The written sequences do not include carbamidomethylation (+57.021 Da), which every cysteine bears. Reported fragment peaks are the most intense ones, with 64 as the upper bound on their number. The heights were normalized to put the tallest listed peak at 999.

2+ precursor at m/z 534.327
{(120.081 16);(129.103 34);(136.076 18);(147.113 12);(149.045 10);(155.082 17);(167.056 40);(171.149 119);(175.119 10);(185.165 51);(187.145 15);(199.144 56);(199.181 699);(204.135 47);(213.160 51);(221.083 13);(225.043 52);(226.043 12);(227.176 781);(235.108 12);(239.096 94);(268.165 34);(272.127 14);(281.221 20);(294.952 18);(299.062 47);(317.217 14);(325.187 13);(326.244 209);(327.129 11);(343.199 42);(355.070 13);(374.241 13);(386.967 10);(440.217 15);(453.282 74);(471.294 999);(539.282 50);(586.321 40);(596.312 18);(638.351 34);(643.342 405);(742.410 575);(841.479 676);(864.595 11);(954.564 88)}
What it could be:
1) ILVVGDPGLGK, near certain
Mods: none
Calculated mass: 1066.6386 Da
Intensity explained: 89%
Backbone bonds with an ion: 10 of 10
Residues the ladder does not order: none
Peak identities: y1 (147.113), y2 (204.135), y3 (317.217), y4 (374.241), y5 (471.294), y6 (586.321), y7 (643.342), y8 (742.410), y9 (841.479), y10 (954.564), b2 (227.176), b3 (326.244), y1-H2O (129.103), a2 (199.181), int. PG (155.082), int. VV-CO (171.149), int. LV-CO (185.165), int. VV (199.144), int. LV (213.160), int. PGL (268.165), int. VGD (272.127), int. PGLG (325.187), int. GDPG (327.129)

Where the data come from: Sample source (organism): Homo sapiens. Fragmentation technique: HCD.